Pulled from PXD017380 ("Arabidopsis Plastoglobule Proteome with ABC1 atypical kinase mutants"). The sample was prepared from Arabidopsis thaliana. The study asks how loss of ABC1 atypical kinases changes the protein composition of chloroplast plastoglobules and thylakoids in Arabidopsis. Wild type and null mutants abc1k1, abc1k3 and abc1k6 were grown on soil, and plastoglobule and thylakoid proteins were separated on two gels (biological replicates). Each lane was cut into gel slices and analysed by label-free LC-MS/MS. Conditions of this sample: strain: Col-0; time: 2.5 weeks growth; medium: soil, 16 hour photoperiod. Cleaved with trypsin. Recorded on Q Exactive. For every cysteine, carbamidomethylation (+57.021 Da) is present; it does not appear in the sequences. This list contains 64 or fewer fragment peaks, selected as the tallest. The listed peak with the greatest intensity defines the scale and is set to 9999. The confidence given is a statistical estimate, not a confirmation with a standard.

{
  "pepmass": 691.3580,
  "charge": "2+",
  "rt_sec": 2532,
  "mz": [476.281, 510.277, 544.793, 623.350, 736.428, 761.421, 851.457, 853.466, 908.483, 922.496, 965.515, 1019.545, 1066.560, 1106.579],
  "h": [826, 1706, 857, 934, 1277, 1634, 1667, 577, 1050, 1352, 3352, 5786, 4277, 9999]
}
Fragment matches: y9^2 (510.28), y10-H2O^2 (544.79), y5 (623.35), y6 (736.43), y7 (851.46), y8 (922.50), y9 (1019.55), y10 (1106.58)
Shortlist: {"FQSPADIFSEIK": 0.99}
Formula: C64H96N14O20
Calculated mass: 1380.6925 Da
Precursor mass error: +6.4 ppm
Bond coverage: 6 of 11
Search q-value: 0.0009
Neutral mass: 1380.701 Da
Residues the ladder does not order: F1-Q2, F8-K12